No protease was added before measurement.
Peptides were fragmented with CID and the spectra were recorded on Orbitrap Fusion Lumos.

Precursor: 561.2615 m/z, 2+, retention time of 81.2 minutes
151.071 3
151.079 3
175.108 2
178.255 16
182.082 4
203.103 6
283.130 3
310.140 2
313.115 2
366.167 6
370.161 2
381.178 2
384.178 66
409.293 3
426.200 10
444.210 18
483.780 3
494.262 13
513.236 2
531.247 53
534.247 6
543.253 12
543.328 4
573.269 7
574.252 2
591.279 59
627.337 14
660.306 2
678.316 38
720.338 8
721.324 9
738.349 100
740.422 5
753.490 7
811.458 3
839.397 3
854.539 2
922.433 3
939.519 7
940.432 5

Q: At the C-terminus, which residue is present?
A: Residue: tyrosine (Y).

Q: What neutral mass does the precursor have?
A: M = (m/z − 1.00728) × 2 = 1120.508 Da.

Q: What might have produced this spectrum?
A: DNTIFFTTY
Match confidence: 99%
Other candidates: none in contention

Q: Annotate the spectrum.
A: TT-CO internal 175.108, y1 182.082, TT internal 203.103, y2 283.130, b3-H2O 313.115, y3-H2O 366.167, y3 384.178, b4-H2O 426.200, b4 444.210, y4-H2O 513.236, y4 531.247, b5-H2O 573.269, b5-NH3 574.252, b5 591.279, y5-H2O 660.306, y5 678.316, b6-H2O 720.338, b6-NH3 721.324, b6 738.349, b7 839.397, b8-H2O 922.433
Probable second peptide in the scan: EVLDGLLAQY/2 at m/z 560.80, with y2 310.140, y3 381.178, y4 494.262, b6 627.337, b7 740.422, b8 811.458, b9 939.519